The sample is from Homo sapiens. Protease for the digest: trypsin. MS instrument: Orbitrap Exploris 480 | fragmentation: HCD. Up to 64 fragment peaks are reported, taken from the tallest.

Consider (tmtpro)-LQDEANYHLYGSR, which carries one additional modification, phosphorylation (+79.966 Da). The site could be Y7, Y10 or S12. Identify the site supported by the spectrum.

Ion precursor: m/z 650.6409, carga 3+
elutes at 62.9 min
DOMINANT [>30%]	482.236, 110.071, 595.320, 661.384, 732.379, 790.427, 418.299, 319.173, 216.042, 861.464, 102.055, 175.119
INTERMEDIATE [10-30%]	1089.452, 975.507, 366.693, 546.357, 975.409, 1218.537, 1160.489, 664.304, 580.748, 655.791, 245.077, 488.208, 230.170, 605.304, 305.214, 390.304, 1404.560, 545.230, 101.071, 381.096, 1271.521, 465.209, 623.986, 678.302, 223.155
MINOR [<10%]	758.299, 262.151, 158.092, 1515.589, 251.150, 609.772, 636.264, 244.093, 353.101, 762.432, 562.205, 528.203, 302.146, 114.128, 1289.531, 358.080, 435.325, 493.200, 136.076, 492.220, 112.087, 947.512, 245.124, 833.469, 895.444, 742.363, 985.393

Localization to Y7 is in line with y(4) at 482.236, y(5) at 595.320 and y(6) at 732.379; localization to Y10 is not. Modification at Y7 explains y(4) at 482.236, y(5) at 595.320 and y(6) at 732.379; modification at S12 does not. Position of the modification: Y7. Written out: (tmtpro)-LQDEANY(ph)HLYGSR.

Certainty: almost certain, 99%
Marked peaks: Imm-Q = 101.071, Imm-E = 102.055, Imm-H = 110.071, Imm-R-NH3 = 112.087, Imm-Y = 136.076, y(1)-NH3 = 158.092, y(1) = 175.119, Imm-Y(ph) = 216.042, internal-HL-CO = 223.155, internal-QD = 244.093, internal-DE = 245.077, y(2)-NH3 = 245.124, internal-HL = 251.150, y(2) = 262.151, y(3)-NH3 = 302.146, cleaved tag = 305.214, y(3) = 319.173, internal-Y(ph)H-CO = 353.101, internal-NY(ph) = 358.080, y(6) 2+ = 366.693, internal-Y(ph)H = 381.096, a(1) = 390.304, b(1) = 418.299, y(4)-NH3 = 465.209, y(4) = 482.236, y(7) 2+ = 488.208, y(8) 2+ = 545.230, b(2) = 546.357, y(9) 2+ = 580.748, y(5) = 595.320, y(10)-H2O 2+ = 636.264, b(3) = 661.384, b(8) 2+ = 678.302, y(6) = 732.379, y(12)-NH3 2+ = 758.299, a(4) = 762.432, b(4) = 790.427, a(5) = 833.469, b(5) = 861.464, a(6) = 947.512, y(7) = 975.409, b(6) = 975.507, y(8) = 1089.452, y(9) = 1160.489, b(7) = 1218.537, y(10)-H2O = 1271.521, y(10) = 1289.531, y(11) = 1404.560, y(12)-NH3 = 1515.589